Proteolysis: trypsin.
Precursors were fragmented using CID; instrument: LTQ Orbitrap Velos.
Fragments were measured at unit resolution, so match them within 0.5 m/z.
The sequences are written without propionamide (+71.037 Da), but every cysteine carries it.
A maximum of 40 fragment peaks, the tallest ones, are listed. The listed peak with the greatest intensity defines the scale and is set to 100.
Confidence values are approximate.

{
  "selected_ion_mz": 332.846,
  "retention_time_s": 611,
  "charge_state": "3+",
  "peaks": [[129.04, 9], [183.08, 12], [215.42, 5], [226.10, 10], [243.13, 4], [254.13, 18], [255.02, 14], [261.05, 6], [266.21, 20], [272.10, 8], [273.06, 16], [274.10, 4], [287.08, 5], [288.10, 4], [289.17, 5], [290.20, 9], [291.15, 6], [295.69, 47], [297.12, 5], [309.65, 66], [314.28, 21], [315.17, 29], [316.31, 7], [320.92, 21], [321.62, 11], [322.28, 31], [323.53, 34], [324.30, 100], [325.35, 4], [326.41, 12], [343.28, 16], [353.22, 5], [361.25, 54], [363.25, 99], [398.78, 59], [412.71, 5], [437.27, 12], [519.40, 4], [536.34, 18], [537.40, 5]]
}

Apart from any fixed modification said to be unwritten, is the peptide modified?
Nope.

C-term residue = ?
Arginine (R).

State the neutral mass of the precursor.
995.516 Da, from (m/z − 1.00728) × 3.

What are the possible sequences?
EAAGHAVSVR (very high, 99%)

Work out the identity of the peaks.
183.08 -> b2-H2O; 254.13 -> b3-H2O; 266.21 -> y5 2+ or y8 3+; 272.10 -> b3; 290.20 -> y9 3+; 309.65 -> b7-H2O 2+; 343.28 -> y3-H2O; 361.25 -> y3; 363.25 -> y7 2+; 398.78 -> y8 2+